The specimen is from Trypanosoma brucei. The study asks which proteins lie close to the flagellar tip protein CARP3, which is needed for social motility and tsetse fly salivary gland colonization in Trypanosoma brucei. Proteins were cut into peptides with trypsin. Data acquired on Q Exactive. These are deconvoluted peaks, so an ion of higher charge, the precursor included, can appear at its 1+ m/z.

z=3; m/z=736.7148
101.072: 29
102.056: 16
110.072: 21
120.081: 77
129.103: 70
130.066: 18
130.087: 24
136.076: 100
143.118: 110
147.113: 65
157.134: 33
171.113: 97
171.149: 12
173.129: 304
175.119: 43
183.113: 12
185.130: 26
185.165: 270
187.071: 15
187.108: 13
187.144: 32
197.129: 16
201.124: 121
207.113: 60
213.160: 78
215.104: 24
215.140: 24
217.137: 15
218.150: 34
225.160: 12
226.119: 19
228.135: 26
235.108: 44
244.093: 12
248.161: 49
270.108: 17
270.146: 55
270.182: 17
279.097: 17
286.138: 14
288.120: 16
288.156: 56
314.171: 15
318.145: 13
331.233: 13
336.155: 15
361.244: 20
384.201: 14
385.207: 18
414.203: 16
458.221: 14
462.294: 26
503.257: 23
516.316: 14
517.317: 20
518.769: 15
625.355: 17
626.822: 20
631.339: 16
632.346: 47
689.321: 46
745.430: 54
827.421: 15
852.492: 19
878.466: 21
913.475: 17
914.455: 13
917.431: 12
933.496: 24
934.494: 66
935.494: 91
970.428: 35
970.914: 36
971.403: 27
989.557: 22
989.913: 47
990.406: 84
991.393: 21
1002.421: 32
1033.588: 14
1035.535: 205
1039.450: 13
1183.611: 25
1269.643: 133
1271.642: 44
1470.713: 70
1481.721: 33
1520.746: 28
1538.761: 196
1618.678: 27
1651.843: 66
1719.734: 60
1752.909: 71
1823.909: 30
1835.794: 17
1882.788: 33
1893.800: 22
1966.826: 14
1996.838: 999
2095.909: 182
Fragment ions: Imm-H (110.072); Imm-F (120.081); y1-18 (129.103); y1-17 (130.087); Imm-Y (136.076); a2 (143.118); y1 (147.113); b2 (171.113); internal-LGG (228.135); y2 (248.161); internal-DAT-18 (270.108); b3 (270.182); internal-VDA (286.138); internal-DAT (288.120); y3 (361.244); b4 (385.207); y4 (462.294); y5 (625.355); y7 (852.492); y8 (989.557); b15 (1470.713); y13 (1481.721); y14-18 (1520.746); y14 (1538.761); y15 (1651.843); y16 (1752.909); y17 (1823.909)
Putative IDs:
  GLVDATLGGSNSFHNLYTLTK (99%)
Modified residues: none | Chemical formula: C98H154N26O32 | Theoretical neutral mass: 2207.1222 Da | Matched intensity: 24% | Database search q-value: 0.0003 | Organism: Trypanosoma brucei | Observed mass: 2207.123 Da